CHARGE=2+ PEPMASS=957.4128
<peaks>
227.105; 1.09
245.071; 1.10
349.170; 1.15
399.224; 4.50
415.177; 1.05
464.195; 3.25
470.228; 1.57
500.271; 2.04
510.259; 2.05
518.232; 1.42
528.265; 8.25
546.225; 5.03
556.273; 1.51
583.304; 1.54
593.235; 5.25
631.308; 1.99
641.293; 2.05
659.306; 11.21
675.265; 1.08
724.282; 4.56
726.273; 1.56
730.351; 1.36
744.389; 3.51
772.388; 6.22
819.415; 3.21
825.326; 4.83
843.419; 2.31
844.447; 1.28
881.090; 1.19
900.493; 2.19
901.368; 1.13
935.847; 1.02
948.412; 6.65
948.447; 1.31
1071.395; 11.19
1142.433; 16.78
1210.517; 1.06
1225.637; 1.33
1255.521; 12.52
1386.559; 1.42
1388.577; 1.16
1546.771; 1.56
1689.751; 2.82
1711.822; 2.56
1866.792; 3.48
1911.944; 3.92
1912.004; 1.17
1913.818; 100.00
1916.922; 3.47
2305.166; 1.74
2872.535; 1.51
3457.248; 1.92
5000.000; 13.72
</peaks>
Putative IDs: {"IGLDEMLADMTMEDSDK": "almost certain, 99%"}
Calculated mass: 1912.8104 Da
Intensity explained: 75%
Bonds covered: 10 of 16
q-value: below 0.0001
Order not shown by the fragments: I1-D4, D9-M10, S15-K17
Explained peaks: [(349.170, "y3"), (399.224, "b4"), (464.195, "y4"), (500.271, "a5"), (510.259, "b5-H2O"), (528.265, "b5"), (593.235, "y5"), (631.308, "a6"), (641.293, "b6-H2O"), (659.306, "b6"), (724.282, "y6"), (744.389, "a7"), (772.388, "b7"), (825.326, "y7"), (843.419, "b8"), (948.412, "p-H2O^2"), (1071.395, "y9"), (1142.433, "y10"), (1255.521, "y11"), (1386.559, "y12"), (1913.818, "p")]

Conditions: Source species: Adineta vaga. Conditions of this sample: material: whole animal soluble protein extract. The digest was prepared with trypsin. Acquisition was done on timsTOF Pro.